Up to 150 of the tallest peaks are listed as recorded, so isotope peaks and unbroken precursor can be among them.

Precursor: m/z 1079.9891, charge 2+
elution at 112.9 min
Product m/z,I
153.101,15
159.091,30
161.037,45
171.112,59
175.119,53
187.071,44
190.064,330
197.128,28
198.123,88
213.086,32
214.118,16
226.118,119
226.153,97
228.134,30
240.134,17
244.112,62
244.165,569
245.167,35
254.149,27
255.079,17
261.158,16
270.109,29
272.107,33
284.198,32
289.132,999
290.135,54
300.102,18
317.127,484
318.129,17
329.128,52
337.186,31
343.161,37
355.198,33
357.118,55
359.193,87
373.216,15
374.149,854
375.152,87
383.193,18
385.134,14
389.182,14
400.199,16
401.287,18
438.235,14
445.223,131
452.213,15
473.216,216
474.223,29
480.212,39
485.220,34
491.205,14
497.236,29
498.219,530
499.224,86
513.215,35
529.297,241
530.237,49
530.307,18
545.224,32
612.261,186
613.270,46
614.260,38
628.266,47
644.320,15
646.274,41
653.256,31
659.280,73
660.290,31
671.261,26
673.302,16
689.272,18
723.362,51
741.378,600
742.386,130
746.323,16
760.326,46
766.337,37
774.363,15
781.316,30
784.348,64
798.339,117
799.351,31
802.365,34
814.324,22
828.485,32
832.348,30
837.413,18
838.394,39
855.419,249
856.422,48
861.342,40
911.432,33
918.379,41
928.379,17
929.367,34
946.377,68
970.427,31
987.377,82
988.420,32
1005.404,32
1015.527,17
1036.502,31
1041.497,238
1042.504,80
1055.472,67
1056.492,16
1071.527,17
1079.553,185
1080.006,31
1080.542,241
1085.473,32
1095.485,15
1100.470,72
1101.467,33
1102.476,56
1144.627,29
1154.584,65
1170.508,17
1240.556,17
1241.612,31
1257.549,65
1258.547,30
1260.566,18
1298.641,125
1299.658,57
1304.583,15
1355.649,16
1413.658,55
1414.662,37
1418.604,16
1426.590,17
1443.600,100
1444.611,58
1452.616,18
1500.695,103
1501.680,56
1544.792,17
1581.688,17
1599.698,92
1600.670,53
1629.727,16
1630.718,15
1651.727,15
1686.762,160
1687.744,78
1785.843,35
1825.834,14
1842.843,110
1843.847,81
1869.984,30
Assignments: y2 = 244.165, y3 = 359.193, y5 = 529.297, y6 = 644.320, y7 = 741.378, y8 = 855.419, y9 = 1041.497, y10 = 1154.584, y11 = 1241.612, y12 = 1298.641, y13 = 1413.658, y14 = 1500.695, y15 = 1629.727, y16 = 1686.762, y17 = 1785.843, y18 = 1842.843, b2 = 317.127, b3 = 374.149, b4 = 473.216, b5 = 530.237, b6 = 659.280, b8 = 861.342, b10 = 1005.404, b13 = 1418.604, y2-H2O = 226.153, y7-H2O = 723.362, y8-H2O = 837.413, y8-NH3 = 838.394, y18-NH3 = 1825.834, b10-H2O = 987.377, b11-H2O = 1100.470, a1 = 190.064, a2 = 289.132, a4 = 445.223, int GI = 171.112, int GE = 187.071, int PD = 213.086, int GVG = 214.118, int PDG = 270.109, int GVGE = 343.161, int PDGI = 383.193, int PDGID = 498.219, Imm-W = 159.091, y2 iso1 = 245.167, a2 iso1 = 290.135, b2 iso1 = 318.129, b3 iso1 = 375.152, b4 iso1 = 474.223, int PDGID iso1 = 499.224, y7 iso1 = 742.386, y8 iso1 = 856.422, y9 iso1 = 1042.504, b11-H2O iso1 = 1101.467, y13 iso1 = 1414.662, y15 iso1 = 1630.718, y18 iso1 = 1843.847
Possible peptides:
- [+57.0215]-C[+57.0215]VGVGESDGSIWNPDGIDPK - moderate

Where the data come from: organism=Mus musculus. Proteolysis was carried out with trypsin. Fragmentation: HCD; instrument: Q Exactive Plus.